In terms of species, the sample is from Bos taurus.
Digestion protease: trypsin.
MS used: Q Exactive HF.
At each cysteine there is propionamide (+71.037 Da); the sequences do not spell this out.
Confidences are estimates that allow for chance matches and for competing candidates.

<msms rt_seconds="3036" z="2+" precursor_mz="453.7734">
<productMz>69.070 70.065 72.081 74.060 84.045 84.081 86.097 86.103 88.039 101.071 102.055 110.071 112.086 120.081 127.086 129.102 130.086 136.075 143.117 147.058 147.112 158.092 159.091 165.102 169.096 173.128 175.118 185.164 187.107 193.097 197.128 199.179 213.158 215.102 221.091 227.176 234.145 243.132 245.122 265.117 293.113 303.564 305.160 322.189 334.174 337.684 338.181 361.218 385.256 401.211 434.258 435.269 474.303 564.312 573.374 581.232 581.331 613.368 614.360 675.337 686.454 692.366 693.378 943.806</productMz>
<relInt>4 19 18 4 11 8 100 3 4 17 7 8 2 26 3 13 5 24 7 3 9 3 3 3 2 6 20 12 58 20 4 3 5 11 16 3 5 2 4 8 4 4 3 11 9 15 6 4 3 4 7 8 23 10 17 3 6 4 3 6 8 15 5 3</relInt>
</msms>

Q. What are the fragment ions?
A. [(175.118, "y1"), (361.218, "y3"), (474.303, "y4"), (573.374, "y5"), (686.454, "y6"), (221.091, "b2"), (334.174, "b3"), (158.092, "y1-NH3"), (245.122, "y2-NH3"), (193.097, "a2"), (169.096, "internal-VS-H2O"), (185.164, "internal-LV-CO"), (187.107, "internal-VS"), (213.158, "internal-LV"), (72.081, "immonium V"), (86.097, "immonium L/I"), (112.086, "immonium R-NH3"), (136.075, "immonium Y")]

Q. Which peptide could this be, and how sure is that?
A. GYLVIVSR
ID confidence: secure, 99%